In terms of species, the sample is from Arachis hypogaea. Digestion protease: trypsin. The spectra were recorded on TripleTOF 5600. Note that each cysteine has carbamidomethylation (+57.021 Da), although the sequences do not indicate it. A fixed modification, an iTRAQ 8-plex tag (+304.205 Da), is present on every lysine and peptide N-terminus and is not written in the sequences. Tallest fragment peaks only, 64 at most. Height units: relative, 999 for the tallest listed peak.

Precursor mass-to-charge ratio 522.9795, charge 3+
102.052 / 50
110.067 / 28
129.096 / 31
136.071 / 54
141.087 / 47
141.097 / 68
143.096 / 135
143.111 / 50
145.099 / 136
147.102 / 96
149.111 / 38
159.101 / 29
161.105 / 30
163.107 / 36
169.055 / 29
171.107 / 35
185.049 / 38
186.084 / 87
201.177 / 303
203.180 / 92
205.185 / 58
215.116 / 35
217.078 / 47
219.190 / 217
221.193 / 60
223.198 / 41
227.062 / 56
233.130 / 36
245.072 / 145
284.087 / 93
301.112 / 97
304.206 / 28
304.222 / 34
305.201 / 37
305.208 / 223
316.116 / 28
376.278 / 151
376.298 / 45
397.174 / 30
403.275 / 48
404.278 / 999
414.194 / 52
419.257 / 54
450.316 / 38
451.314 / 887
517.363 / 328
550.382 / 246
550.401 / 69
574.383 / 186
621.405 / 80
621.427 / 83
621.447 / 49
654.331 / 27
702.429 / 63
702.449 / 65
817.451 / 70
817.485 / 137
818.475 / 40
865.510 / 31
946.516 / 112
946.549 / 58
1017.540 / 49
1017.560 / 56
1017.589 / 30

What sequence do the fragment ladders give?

Converting the precursor at m/z 522.9795 (3+) to neutral mass gives 1565.917 Da.

y series from the C-terminal end, starting value H2O + H+ (19.018):
y1 451.314: +432.296 = K(+304.21)
y2 550.382: +99.068 = V
y3 621.427: +71.045 = A
y5 865.510: +244.083 = maybe D + E, or M(+15.99) + P; order not shown
From the final y ion to the whole peptide (MH+): 701.41 = a gap of unknown composition

Starting from a proton (1.007), the b series reads from the N-terminus:
b1 404.278: +403.271 = V with the terminal +304.21
b2 517.363: +113.085 = L/I
b3 574.383: +57.020 = G
b4 702.449: +128.066 = Q
b5 817.485: +115.036 = D
b6 946.516: +129.031 = E
b7 1017.560: +71.044 = A
Remainder from the last b ion to MH+ minus water: 531.35 = maybe K(+304.21) + V; order not shown

For the matched peptide, VIGQDEAVK, the calculated mass is 1565.924 Da. Note that the steps do not separate L from I.

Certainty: 99%
Explained peaks:
int. DEA: 316.12
b(1): 404.28
y(1): 451.31
b(2): 517.36
y(2): 550.38
b(3): 574.38
y(3): 621.43
b(4): 702.45
b(5): 817.49
y(5): 865.51
b(6): 946.52
b(7): 1017.56